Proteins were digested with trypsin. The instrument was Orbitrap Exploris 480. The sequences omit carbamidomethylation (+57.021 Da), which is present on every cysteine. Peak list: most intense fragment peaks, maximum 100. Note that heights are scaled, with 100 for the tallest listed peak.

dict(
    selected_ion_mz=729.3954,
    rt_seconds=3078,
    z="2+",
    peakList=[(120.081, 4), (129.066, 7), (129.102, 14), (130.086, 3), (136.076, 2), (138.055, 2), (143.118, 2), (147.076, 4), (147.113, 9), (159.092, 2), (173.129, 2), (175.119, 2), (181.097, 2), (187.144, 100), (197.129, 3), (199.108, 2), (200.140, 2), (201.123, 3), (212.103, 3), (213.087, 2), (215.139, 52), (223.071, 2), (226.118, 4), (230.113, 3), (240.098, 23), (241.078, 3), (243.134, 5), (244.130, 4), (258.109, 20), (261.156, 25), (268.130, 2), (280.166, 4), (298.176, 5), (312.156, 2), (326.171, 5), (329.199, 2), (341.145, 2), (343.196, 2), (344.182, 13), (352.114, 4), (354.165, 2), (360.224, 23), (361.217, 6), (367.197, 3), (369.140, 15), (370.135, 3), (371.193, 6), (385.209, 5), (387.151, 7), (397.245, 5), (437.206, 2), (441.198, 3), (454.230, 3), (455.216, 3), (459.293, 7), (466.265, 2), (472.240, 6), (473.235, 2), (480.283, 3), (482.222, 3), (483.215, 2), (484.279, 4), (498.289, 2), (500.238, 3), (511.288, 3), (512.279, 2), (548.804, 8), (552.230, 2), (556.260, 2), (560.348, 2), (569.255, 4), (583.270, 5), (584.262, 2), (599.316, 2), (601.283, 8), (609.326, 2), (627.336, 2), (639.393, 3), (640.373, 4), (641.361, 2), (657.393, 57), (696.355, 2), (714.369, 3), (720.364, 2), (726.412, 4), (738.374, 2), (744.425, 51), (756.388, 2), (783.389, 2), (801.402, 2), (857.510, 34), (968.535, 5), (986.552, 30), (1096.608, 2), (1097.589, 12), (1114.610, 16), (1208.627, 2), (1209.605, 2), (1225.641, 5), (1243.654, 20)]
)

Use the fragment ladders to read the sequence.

The 2+ precursor at m/z 729.3954 corresponds to a neutral mass of 1456.776 Da.

y series read C-terminus first; origin at water plus a proton (19.018):
y1 147.113: +128.095 = K
y2 261.156: +114.043 = N
y3 360.224: +99.068 = V
y4 459.293: +99.069 = V
y6 657.393: +198.100 = a gap that fits P + T (order open)
y7 744.425: +87.032 = S
y8 857.510: +113.085 = L/I
y9 986.552: +129.042 = E
y10 1114.610: +128.058 = Q
y11 1243.654: +129.044 = E
From the end of the y ladder to the whole peptide (MH+): 214.13 = a gap that fits L/I + T (order open)

b series, read from the N-terminus, beginning at a proton (1.007):
b2 215.139: +214.132 = a gap that fits L/I + T (order open)
b3 344.182: +129.043 = E
b4 472.240: +128.058 = Q
b5 601.283: +129.043 = E
b6 714.369: +113.086 = L/I
b7 801.402: +87.033 = S

These singly charged ions give only part of the sequence: [gap 214.132]EQELS[gap 198.100]VVNK. L = Leu or Ile.

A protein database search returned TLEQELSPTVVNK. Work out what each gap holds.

TL accounts for the 214.132 gap (calc. 214.132).
PT accounts for the 198.100 gap (calc. 198.100).
Peptide mass: 1456.777 Da (calculated).

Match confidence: secure
Peak labels:
129.10 y(1)-H2O
130.09 y(1)-NH3
147.11 y(1)
173.13 int. LS-CO
181.10 int. PT-H2O
187.14 a(2)
197.13 b(2)-H2O
199.11 int. PT
201.12 int. LS
215.14 b(2)
230.11 int. EQ-CO
240.10 int. EQ-H2O
243.13 int. LE
244.13 y(2)-NH3
258.11 int. EQ
261.16 y(2)
280.17 int. LSP-H2O
298.18 int. LSP
326.17 b(3)-H2O
329.20 y(6) 2+
343.20 y(3)-NH3
344.18 b(3)
360.22 y(3)
369.14 int. EQE-H2O
371.19 int. LEQ
385.21 int. SPTV
387.15 int. EQE
397.25 int. PTVV
454.23 b(4)-H2O
455.22 b(4)-NH3
459.29 y(4)
472.24 b(4)
500.24 int. LEQE
511.29 int. PTVVN
548.80 y(10)-H2O 2+
583.27 b(5)-H2O
584.26 b(5)-NH3
601.28 b(5)
640.37 y(6)-NH3
657.39 y(6)
696.36 b(6)-H2O
714.37 b(6)
726.41 y(7)-H2O
744.43 y(7)
783.39 b(7)-H2O
801.40 b(7)
857.51 y(8)
968.54 y(9)-H2O
986.55 y(9)
1096.61 y(10)-H2O
1097.59 y(10)-NH3
1114.61 y(10)
1225.64 y(11)-H2O
1243.65 y(11)